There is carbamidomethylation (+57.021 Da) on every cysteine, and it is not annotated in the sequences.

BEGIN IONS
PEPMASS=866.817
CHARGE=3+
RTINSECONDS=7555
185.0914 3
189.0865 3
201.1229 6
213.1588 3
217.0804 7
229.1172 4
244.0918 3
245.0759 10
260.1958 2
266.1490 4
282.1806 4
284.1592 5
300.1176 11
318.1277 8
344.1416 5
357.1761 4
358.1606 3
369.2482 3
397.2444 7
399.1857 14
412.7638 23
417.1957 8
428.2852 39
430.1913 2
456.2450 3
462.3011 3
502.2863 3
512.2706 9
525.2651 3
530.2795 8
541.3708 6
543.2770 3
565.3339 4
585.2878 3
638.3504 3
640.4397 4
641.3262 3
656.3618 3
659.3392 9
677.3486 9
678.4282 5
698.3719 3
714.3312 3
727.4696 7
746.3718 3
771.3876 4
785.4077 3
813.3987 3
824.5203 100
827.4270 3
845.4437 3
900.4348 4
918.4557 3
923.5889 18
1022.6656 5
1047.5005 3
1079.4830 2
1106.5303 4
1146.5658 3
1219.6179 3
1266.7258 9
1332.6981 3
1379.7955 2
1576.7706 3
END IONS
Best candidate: SETVLFSVQDLIDEVVPSVLPAIK
Estimated probability: 99%
Modified residues: none | Explained intensity: 87% | Protein match: Phosphotransferase RcsD (rcsD, P39838) | Order not shown by the fragments: S1-E2, S7-D10, D13-E14, P21-A22, I23-K24
What each peak is:
  185.0914 int(PS)
  189.0865 a2+
  201.1229 int(TV)
  213.1588 int(VL)
  217.0804 b2+
  229.1172 int(DL)
  244.0918 int(QD)
  245.0759 int(DE)
  260.1958 y2+
  266.1490 int(VPS-H2O)
  282.1806 int(LPA)
  284.1592 int(VPS)
  300.1176 b3-H2O+
  318.1277 b3+
  344.1416 int(DEV)
  357.1761 int(QDL)
  358.1606 int(IDE)
  397.2444 int(PSVL)
  399.1857 b4-H2O+
  412.7638 y8++
  417.1957 b4+
  428.2852 y4+
  430.1913 int(SVQD)
  456.2450 int(VQDL)
  462.3011 y9++
  502.2863 a5+
  512.2706 b5-H2O+
  530.2795 b5+
  541.3708 y5+
  565.3339 int(PSVLPA)
  640.4397 y6+
  659.3392 b6-H2O+
  677.3486 b6+
  727.4696 y7+
  746.3718 b7-H2O+
  824.5203 y8+
  845.4437 b8-H2O+
  923.5889 y9+
  1022.6656 y10+
  1106.5303 b10+
  1219.6179 b11+
  1266.7258 y12+
  1332.6981 b12+
  1379.7955 y13+
  1576.7706 b14+

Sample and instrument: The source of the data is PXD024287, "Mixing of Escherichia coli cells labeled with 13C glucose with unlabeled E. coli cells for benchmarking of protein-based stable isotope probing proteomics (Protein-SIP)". The sample derives from Escherichia coli. Sample details: strain: K-12; material: cell pellet; medium: M9 minimal medium with glucose. The proteins were cleaved with trypsin. Instrument used: Q Exactive Plus. Fragmentation used: HCD.